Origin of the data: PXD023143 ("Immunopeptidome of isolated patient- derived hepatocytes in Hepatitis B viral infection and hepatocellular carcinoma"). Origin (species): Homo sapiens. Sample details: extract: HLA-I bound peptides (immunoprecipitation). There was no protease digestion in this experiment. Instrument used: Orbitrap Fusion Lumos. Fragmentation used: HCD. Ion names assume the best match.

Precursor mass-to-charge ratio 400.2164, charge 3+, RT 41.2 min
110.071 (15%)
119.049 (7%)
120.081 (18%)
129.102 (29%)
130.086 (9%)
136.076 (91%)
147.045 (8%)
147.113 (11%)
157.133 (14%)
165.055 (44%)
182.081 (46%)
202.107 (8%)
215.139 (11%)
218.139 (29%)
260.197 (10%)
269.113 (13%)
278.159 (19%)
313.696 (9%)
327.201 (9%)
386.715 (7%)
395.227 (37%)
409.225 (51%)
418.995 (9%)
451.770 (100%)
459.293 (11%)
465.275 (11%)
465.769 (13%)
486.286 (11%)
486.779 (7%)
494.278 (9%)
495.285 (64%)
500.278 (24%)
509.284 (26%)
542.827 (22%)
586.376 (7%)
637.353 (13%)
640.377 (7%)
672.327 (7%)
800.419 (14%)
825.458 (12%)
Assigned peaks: Imm-Y 136.076 | b6++ 409.225 | y1 182.081 | b8++ 509.284 | b8-H2O++ 500.278 | b4++ 278.159 | b7++ 465.769 | b5-NH3 637.353 | y2 269.113
Assignment: NQRRVYISY (firm, 99%)
Modified residues: none
Precursor mass error: +1.6 ppm
Intensity explained: 34%
Bonds covered: 4 of 8
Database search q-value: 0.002
Protein: Histone acetyltransferase p300 (EP300, Q09472)
Location: 1389-1397
Neutral mass: 1197.627 Da
Residues the ladder does not order: N1-R4, V5-Y6